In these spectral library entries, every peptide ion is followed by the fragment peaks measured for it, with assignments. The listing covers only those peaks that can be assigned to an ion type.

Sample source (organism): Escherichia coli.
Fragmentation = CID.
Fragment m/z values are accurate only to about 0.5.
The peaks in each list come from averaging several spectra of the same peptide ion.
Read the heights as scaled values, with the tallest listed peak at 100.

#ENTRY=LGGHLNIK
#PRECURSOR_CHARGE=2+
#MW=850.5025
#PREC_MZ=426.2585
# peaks
129.30|4 "y1-H2O", 260.10|6 "y2", 312.60|47 "y5²⁺", 341.30|91 "y6²⁺", 365.00|16 "b4",
369.70|100 "y7²⁺", 374.40|5 "y3", 417.70|30 "p-H2O²⁺", 478.30|13 "b5", 487.50|45 "y4",
688.50|14 "b7-NH3", 705.30|71 "b7", 738.50|16 "y7"
END
Match probability: 0.99

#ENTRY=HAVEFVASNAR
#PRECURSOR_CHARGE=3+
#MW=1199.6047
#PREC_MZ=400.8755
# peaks
175.20|6 "y1", 246.10|8 "y2", 250.70|11 "y5-H2O²⁺", 259.70|11 "y5²⁺", 300.30|15 "y6-H2O²⁺",
342.30|42 "b6²⁺ or y3-H2O", 360.30|11 "y3", 421.40|11 "b8²⁺", 437.30|12 "b4", 438.30|1 "b4 13C",
447.30|43 "y4 or y8²⁺", 518.20|100 "y5", 519.20|15 "y5 13C", 584.30|99 "b5", 585.30|17 "b5 13C",
600.30|9 "y6-NH3", 617.40|6 "y6", 683.30|37 "b6", 684.30|9 "b6 13C"
END
Match probability: 0.99

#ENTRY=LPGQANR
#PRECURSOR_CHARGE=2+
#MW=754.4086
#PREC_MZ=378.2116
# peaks
211.10|3 "b2", 321.80|100 "y6²⁺", 360.20|6 "y3", 396.20|1 "b4", 545.20|23 "y5",
546.30|5 "y5 13C", 642.30|8 "y6", 643.40|3 "y6 13C"
END
Match probability: 0.99

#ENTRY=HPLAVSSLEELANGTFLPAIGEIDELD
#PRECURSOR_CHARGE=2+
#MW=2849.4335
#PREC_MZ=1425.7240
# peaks
1063.40|6 "b10", 1064.50|3 "b10 13C", 1071.30|100 "y10", 1072.50|26 "y10 13C", 1166.30|2 "y11-H2O",
1176.40|20 "b11", 1177.30|6 "b11 13C", 1184.30|53 "y11", 1185.30|14 "y11 13C", 1229.40|2 "b12-H2O",
1247.40|24 "b12", 1248.50|8 "b12 13C", 1331.30|16 "y12", 1358.90|27 "b26²⁺", 1361.30|22 "b13",
1489.40|9 "y14", 1490.40|5 "y14 13C", 1501.50|5 "b15-H2O", 1519.40|19 "b15", 1520.50|7 "b15 13C",
1585.40|2 "y15-H2O", 1603.30|13 "y15", 1648.40|15 "b16-H2O", 1656.50|3 "y16-H2O", 1666.70|50 "b16",
1667.50|22 "b16 13C", 1674.40|9 "y16", 1675.40|7 "y16 13C", 1761.60|9 "b17-H2O", 1762.70|13 "b17-NH3",
1763.70|5 "b17-NH3 13C", 1779.50|99 "b17", 1916.60|2 "y18", 1947.60|7 "b19"
END
Match probability: 0.99

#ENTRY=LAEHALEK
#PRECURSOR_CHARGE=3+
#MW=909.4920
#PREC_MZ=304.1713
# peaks
157.10|4 "a2", 185.00|5 "b2", 226.10|3 "b4²⁺", 298.20|5 "p-H2O³⁺", 354.80|35 "y6-H2O²⁺",
363.80|26 "y6²⁺", 389.30|2 "y3", 399.30|100 "y7²⁺", 451.10|1 "b4", 460.20|2 "y4",
597.30|1 "y5"
END
Match probability: 0.99